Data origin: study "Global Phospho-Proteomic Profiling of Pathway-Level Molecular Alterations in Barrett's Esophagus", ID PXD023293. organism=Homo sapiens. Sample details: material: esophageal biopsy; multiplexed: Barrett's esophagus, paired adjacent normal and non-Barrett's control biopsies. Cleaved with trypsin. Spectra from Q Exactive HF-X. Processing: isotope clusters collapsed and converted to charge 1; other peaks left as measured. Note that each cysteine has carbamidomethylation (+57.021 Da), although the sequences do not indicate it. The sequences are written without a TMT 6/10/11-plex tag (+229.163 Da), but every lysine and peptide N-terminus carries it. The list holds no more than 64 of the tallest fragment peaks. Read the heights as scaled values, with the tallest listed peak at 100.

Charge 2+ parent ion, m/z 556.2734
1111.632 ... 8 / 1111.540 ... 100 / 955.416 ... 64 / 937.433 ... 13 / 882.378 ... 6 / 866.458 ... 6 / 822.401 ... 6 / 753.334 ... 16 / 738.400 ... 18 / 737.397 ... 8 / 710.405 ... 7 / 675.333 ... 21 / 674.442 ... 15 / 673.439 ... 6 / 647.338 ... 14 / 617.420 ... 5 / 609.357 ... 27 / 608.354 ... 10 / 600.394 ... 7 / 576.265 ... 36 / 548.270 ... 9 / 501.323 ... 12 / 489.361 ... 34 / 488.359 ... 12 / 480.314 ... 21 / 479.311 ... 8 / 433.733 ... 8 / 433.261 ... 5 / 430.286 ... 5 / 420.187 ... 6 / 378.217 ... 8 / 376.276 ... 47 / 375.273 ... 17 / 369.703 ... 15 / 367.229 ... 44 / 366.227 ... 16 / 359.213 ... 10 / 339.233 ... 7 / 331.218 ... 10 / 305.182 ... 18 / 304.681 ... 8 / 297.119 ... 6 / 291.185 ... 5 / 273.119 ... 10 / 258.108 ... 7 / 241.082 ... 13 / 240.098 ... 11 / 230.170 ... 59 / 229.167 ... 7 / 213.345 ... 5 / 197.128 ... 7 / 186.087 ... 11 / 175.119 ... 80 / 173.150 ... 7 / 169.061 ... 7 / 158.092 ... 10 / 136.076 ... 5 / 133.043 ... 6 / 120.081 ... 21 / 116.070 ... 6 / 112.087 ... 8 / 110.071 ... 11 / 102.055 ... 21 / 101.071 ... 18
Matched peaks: 175.119: y1 +R | 753.334: y6 | 359.213: b1 +E | 576.265: b3 +GC | 675.333: b4 +V | 822.401: b5 +F | 937.433: b6 +D | 158.092: y1-NH3 | 273.119: y2-NH3 | 420.187: y3-NH3 | 331.218: a1 | 548.270: a3 | 647.338: a4 | 1111.540: parent | 102.055: imm(E) | 112.087: imm(R-NH3) | 120.081: imm(F) | 133.043: imm(C(cam)) | 230.170: whole tag
Possible peptides:
#1 EGCVFDR, 95%
Elemental formula: C44[13C]4H75N12[15N]O15S | Calculated mass: 1110.5331 Da | Precursor mass error: -0.8 ppm | Share of listed intensity explained: 43% | Species: Homo sapiens | Measured neutral mass: 1110.532 Da | Termini: one end was not made by the enzyme | Order not shown by the fragments: G2-C3